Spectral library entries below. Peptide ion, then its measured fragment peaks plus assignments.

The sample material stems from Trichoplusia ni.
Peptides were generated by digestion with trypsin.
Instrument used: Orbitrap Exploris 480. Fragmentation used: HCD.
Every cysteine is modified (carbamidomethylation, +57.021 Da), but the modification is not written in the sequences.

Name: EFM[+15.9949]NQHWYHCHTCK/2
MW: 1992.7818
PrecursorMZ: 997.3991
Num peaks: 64
147.113 10 y1
249.124 12 a2
262.086 18 int. M[+15.9949]N
277.118 9 b2
289.134 9 y2-H2O
298.097 9 int. HC
307.143 41 y2
399.144 9 int. CHT
406.143 22 b3-H2O
408.191 46 y3
424.153 9 b3
527.241 12 y4-H2O
545.251 41 y4
602.257 9 b5-CH4SO
648.248 7 b5-H2O
664.773 12 y9++
687.271 9 y5-H2O
705.281 48 y5
721.307 14
739.314 25 b6-CH4SO
747.814 10
748.306 8
761.806 9
768.306 9
775.321 7 a6
779.809 8
784.309 8
785.306 11 b6-H2O
785.825 15 y11++
793.815 7
803.314 27 b6
813.824 7
826.319 7
827.342 11
835.827 7
842.339 55 y6
870.337 8
883.347 8
883.842 9
885.349 7
892.356 11
897.397 7
900.876 7
901.856 10
924.850 10
925.395 17 b7-CH4SO
933.355 8
947.387 14
947.885 25
956.392 74
961.399 10
965.400 100 precursor-CH4SO++
979.884 9
987.389 10 y7-H2O
988.390 46 precursor-H2O++
1005.398 47 y7
1088.463 16 b8-CH4SO
1152.458 15 b8
1173.471 18 y8-H2O
1191.484 61 y8
1225.516 13 b9-CH4SO
1328.539 49 y9
1476.605 8
1570.645 10 y11
How sure: almost certain, 99%

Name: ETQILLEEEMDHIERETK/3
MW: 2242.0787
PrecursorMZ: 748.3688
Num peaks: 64
127.086 15
129.066 13
129.102 12 y1-H2O
130.086 11 y1-NH3
136.076 9
140.071 14
147.112 15 y1
175.090 29
185.092 19
195.077 19
197.128 18
199.180 25 int. IL-CO
203.085 20
203.102 16 a2
212.103 10 int. TQ-H2O
213.087 17 b2-H2O
214.155 15 int. QI-CO
227.175 17 int. IL
230.113 24 int. TQ
242.150 17 int. QI
243.134 17 int. LE
248.160 14 y2
297.120 27
323.135 62
341.145 83 b3-H2O
359.156 24 b3
409.206 9
426.236 23
454.229 25 b4-H2O
456.747 15 y7++
533.307 9 y4
576.281 11
662.348 22 y5
665.665 15
666.328 10
699.819 13 y11-H2O++
700.308 11 y11-NH3++
708.823 21 y11++
714.599 8
726.497 8
755.825 9
757.407 11
764.344 28 y12-H2O++
773.346 76 y12++
775.430 17 y6
793.426 8
820.883 14 y13-H2O++
829.888 93 y13++
854.310 9
877.426 22 y14-H2O++
886.429 100 y14++
892.471 9
896.476 9
912.486 50 y7
942.974 37 y15++
998.491 14 y16-NH3++
1007.008 13 y16++
1009.496 10 y8-H2O
1027.518 16 y8
1158.559 18 y9
1287.605 10 y10
1416.649 14 y11
1417.640 15
1545.692 12 y12
How sure: almost certain, 99%

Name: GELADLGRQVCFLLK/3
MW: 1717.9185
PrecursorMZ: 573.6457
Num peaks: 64
120.081 35 immonium F
124.039 13
129.102 35 y1-H2O
130.086 31 y1-NH3
133.043 6 immonium C(cam)
136.076 12
141.066 57
142.050 6
147.113 52 y1
157.097 4
157.133 20 int. LA-CO
159.076 100 a2
185.129 8 int. LA
187.071 98 b2
187.082 5
197.128 4
213.087 4
215.140 7
223.108 4
242.186 4 y2-H2O
254.151 4
260.197 40 y2
272.161 6 a3
300.155 25 b3
373.281 7 y3
376.220 4
431.722 4
446.257 7
450.722 11
507.263 7
510.259 6
520.351 4 y4
524.256 8
560.819 18 y9++
566.802 6
580.799 5
581.299 6
610.320 9
617.361 61 y10++
669.370 4
674.873 48 y11++
680.380 8 y5
710.392 95 y12++
766.935 64 y13++
829.398 4
853.490 7
861.444 8
900.433 6
907.495 4
974.528 12
976.469 11
1013.519 9
1047.506 15
1061.550 5
1088.603 5
1089.555 7
1090.556 9
1132.592 12
1160.586 31
1202.629 6
1245.677 12
1273.669 30
1359.756 5
1386.766 9
How sure: almost certain, 99%

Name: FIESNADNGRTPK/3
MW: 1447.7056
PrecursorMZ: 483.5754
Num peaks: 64
120.081 100 immonium F
129.102 17 y1-H2O
130.086 10 y1-NH3
133.043 4
136.076 31
147.113 9 y1
158.092 2
159.092 7
171.076 3
181.097 8
189.087 3 int. ES-CO
199.071 4 int. ES-H2O
201.087 3
202.082 6 int. SN
204.080 2
215.139 5 int. IE-CO
217.082 3 int. ES
226.155 3 y2-H2O
231.112 10
233.164 56 a2
243.133 4 int. IE
244.165 10 y2
249.123 2
261.159 7 b2
295.104 3
307.143 4
313.114 9
336.693 5 y6++
338.646 2
359.171 7
361.116 4
384.151 2
394.206 2 y7++
408.190 3
421.674 3
429.725 5 y8++
486.746 8 y9++
521.752 3 y10-NH3++
523.935 4
530.262 19 y10++
545.247 3
558.335 7 y5
563.813 6
577.266 4
585.778 22 y11-H2O++
594.783 28 y11++
595.961 2
605.362 5
643.829 4
651.327 8 y12++
655.352 2 y6-NH3
672.379 16 y6
705.283 3
742.423 2
769.394 2 y7-H2O
770.381 4 y7-NH3
787.405 18 y7
813.457 5
858.442 11 y8
927.394 3
945.402 2
972.485 6 y9
1042.488 2 y10-NH3
1059.513 6 y10
How sure: almost certain, 99%

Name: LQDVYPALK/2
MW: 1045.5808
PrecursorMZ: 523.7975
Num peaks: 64
129.102 17 y1-H2O
130.086 10 y1-NH3
131.118 59
133.043 3
136.076 34 immonium Y
141.102 4 int. PA-CO
147.113 18 y1
169.097 17 int. PA
186.124 3
187.108 3 int. DV-CO
197.128 4
208.096 8
214.155 2 a2
215.103 5 int. DV
225.123 17 b2-NH3
226.082 3
227.067 4
242.150 25 b2
242.186 2 y2-H2O
244.092 10 int. QD
254.186 2
260.197 18 y2
261.123 2 int. YP
263.139 3 int. VY
270.098 10
282.181 15 int. PAL
306.091 9
323.665 3
331.234 5 y3
332.161 6 int. YPA
340.151 3 b3-NH3
343.161 3 int. QDV
357.176 11 b3
367.626 5
376.138 5
378.166 5 int. DVY
387.133 7
388.187 3
390.628 7
403.616 9
410.275 2 y4-H2O
412.129 16
417.251 3
420.229 3
428.286 100 y4
445.245 4 int. YPAL
458.250 24 y8-H2O++
475.218 4 int. DVYP
489.202 6
498.213 3
498.714 3
507.257 2
546.255 8
549.271 3
573.340 4
591.349 31 y5
628.313 2
646.322 12
656.307 3
690.419 13 y6
727.810 2
805.445 66 y7
916.477 23 y8-NH3
933.504 13 y8
How sure: almost certain, 99%